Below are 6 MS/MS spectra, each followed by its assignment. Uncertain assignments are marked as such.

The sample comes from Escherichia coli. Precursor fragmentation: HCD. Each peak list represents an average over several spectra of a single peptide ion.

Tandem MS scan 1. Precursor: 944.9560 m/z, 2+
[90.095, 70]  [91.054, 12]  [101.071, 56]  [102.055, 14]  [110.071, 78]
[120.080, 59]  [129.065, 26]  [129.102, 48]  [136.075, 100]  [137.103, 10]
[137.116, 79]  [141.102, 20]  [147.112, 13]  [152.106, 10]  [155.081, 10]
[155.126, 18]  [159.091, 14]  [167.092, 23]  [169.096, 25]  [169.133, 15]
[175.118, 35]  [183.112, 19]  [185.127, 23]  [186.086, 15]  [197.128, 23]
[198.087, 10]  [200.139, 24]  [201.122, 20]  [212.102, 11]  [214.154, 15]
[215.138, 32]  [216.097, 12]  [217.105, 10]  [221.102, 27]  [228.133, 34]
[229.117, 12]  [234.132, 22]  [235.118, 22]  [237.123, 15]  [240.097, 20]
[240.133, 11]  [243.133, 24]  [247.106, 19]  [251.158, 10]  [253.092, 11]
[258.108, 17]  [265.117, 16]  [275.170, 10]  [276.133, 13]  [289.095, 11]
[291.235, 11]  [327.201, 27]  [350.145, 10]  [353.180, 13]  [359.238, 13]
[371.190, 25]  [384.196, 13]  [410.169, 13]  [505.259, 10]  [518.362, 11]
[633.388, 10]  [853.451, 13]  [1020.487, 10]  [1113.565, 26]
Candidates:
1) YTYLAAWGAADK(+8.01)ADGGDK(+8.01) (60%)
2) anything else (40%)
Identified fragments: y_1 = 155.126; y_4 = 384.196; y_11 = 1020.487; b_2 = 265.117; y_1-18 = 137.116; b_2-18 = 247.106; b_3-18 = 410.169; a_2 = 237.123; imm. Y = 136.075; imm. W = 159.091

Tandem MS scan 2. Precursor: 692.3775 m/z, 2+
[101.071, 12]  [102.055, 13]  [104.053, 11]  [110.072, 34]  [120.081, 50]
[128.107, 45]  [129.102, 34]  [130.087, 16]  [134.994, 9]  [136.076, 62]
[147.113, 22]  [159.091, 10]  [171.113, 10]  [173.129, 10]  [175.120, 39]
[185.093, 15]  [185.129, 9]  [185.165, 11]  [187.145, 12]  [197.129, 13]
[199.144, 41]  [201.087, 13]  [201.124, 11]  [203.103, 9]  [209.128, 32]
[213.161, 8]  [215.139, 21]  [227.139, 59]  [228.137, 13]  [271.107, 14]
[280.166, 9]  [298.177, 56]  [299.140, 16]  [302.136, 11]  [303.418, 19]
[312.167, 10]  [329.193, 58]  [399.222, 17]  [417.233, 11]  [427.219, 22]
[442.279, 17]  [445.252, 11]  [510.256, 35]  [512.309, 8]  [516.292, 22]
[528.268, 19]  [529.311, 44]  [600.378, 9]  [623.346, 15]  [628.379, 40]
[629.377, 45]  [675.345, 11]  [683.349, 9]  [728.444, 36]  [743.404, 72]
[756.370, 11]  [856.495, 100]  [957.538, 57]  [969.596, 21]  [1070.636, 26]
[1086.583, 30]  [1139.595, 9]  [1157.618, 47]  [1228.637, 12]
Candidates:
1) (+42.01)-LAAETIDVSLPGR (99%)
Elemental formula: C60H102N16O21
Identified fragments: y_1 = 175.120; y_3 = 329.193; y_4 = 442.279; y_5 = 529.311; y_6 = 628.379; y_7 = 743.404; y_8 = 856.495; y_9 = 957.538; y_10 = 1086.583; y_11 = 1157.618; b_2 = 227.139; b_3 = 298.177; b_4 = 427.219; b_5 = 528.268; b_7 = 756.370; y_3-17 = 312.167; y_11-18 = 1139.595; b_2-18 = 209.128; b_3-18 = 280.166; b_5-18 = 510.256; b_6-18 = 623.346; a_1 = 128.107; a_2 = 199.144; a_4 = 399.222; SL-28 internal = 173.129; TI-28 internal = 187.145; TI-18 internal = 197.129; AE internal = 201.087; SL internal = 201.124; TI internal = 215.139; AET internal = 302.136; imm. E = 102.055

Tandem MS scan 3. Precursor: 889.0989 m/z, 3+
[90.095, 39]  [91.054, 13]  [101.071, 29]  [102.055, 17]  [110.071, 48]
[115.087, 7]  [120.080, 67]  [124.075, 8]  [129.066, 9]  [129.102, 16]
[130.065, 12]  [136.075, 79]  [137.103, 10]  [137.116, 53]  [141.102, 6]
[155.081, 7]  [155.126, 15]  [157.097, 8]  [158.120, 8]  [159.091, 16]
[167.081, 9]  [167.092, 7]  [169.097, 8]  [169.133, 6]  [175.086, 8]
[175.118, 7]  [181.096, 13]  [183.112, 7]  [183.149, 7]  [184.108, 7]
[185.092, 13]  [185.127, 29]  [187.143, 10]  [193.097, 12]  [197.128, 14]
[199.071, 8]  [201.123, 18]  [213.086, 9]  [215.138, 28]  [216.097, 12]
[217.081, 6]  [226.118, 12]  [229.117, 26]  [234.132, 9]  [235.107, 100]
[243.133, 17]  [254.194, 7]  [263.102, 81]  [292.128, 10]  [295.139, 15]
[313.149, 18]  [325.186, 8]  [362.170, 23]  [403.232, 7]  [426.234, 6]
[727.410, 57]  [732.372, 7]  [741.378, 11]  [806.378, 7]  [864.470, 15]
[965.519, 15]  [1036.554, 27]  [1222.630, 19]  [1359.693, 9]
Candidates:
1) DFVEFPSQINEHWATHPQVFAR(+10.01) (90%)
Elemental formula: C117[13C]6H171N29[15N]4O34
Identified fragments: y_1 = 185.127; y_3 = 403.232; y_6 = 727.410; y_7 = 864.470; y_8 = 965.519; y_9 = 1036.554; y_10 = 1222.630; y_11 = 1359.693; b_2 = 263.102; b_3 = 362.170; a_2 = 235.107; PS-28 internal = 157.097; PS-18 internal = 167.081; PS internal = 185.092; VE-28 internal = 201.123; SQ internal = 216.097; PQ internal = 226.118; VE internal = 229.117; PSQ-18 internal = 295.139; PSQ internal = 313.149; PQV internal = 325.186; PSQI internal = 426.234; imm. Q = 101.071; imm. E = 102.055; imm. H = 110.071; imm. F = 120.080; imm. W = 159.091

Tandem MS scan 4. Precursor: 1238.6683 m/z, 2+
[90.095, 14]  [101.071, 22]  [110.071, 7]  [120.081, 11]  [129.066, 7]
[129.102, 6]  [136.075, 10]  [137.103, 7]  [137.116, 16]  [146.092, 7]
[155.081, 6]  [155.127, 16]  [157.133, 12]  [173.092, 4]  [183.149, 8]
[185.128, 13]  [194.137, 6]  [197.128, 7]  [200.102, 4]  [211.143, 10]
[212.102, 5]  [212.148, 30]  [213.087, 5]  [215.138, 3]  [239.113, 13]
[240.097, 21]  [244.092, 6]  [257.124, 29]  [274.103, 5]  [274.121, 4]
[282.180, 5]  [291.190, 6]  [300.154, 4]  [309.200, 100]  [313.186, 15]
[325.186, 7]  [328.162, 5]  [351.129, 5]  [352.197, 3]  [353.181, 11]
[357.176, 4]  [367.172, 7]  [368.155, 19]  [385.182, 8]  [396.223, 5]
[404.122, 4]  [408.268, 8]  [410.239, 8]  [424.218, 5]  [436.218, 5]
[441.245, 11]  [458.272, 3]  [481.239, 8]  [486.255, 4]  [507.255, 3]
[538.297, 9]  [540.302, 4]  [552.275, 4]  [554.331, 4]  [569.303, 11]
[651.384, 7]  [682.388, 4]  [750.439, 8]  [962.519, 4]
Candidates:
1) AIQQQIENPLAQ(+0.98)QILSGELVPGK(+0.98) (20%)
2) AIQQQIENPLAQQ(+0.98)ILSGELVPGK(+0.98) (20%)
3) AIQQQIEN(+0.98)PLAQQILSGELVPGK(+0.98) (15%)
4) anything else (45%)
The peaks do not settle the modification site.
Identified fragments, taking the likeliest candidate: b_2 = 185.128; b_3 = 313.186; b_4 = 441.245; b_5 = 569.303; b_6 = 682.388; b_4-17 = 424.218; b_5-17 = 552.275; a_2 = 157.133; imm. Q = 101.071

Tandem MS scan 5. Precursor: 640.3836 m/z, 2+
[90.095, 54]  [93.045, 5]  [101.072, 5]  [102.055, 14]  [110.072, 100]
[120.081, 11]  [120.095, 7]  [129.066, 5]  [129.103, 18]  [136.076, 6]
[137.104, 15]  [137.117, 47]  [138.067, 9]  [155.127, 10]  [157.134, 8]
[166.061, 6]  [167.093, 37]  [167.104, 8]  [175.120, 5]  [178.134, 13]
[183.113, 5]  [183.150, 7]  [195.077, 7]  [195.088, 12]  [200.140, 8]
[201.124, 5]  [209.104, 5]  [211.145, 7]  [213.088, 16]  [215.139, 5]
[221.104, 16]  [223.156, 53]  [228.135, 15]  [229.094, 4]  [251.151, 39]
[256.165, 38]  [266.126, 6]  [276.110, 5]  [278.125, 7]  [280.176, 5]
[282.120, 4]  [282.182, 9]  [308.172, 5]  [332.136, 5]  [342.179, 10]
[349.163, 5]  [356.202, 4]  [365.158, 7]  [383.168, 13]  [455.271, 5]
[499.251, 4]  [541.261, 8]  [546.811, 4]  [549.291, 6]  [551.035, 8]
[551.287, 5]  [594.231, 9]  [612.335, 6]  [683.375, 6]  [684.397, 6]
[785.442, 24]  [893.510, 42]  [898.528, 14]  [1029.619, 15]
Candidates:
1) HLK(+8.01)PIALAGDAR(+10.01) (99%)
Elemental formula: C44[13C]12H96N12[15N]6O15
Identified fragments: y_2 = 256.165; y_5 = 499.251; y_6 = 612.335; y_7 = 683.375; y_9 = 893.510; y_10 = 1029.619; b_2 = 251.151; a_2 = 223.156; PIA internal = 282.182; imm. H = 110.072

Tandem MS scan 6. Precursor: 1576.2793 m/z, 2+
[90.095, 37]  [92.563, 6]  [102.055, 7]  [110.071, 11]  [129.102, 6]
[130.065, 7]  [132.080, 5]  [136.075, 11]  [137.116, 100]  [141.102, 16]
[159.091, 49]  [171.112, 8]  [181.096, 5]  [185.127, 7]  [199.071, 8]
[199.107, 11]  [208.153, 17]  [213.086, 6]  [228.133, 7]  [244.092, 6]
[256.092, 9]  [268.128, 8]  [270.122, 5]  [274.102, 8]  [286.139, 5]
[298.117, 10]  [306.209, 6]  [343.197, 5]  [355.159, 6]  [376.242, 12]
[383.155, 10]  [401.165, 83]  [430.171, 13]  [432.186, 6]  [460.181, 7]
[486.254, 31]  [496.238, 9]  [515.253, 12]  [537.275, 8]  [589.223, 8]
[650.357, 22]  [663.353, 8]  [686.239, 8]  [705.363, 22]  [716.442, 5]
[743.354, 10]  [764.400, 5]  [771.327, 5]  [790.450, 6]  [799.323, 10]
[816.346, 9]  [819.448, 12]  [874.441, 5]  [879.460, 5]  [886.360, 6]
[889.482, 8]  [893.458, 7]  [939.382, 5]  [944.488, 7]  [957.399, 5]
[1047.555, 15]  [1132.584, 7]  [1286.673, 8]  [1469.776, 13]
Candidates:
1) GSEWENLSAPAK(+8.01)TEQTQPAAPAK(+8.01)PTSDIPN (90%)
Elemental formula: C123[13C]12H211N33[15N]4O49
Identified fragments: y_3 = 343.197; y_7 = 743.354; y_8 = 879.460; y_10 = 1047.555; y_13 = 1286.673; b_3 = 274.102; b_4 = 460.181; b_5 = 589.223; b_7 = 816.346; y_2-17 = 213.086; b_3-18 = 256.092; b_6-17 = 686.239; b_7-17 = 799.323; b_8-17 = 886.360; b_9-17 = 957.399; a_4 = 432.186; PTS-18 internal = 268.128; PTS internal = 286.139; APAK(+8.01) internal = 376.242; PTSD internal = 401.165; WEN internal = 430.171; PAK(+8.01)TEQ internal = 663.353; imm. E = 102.055; imm. W = 159.091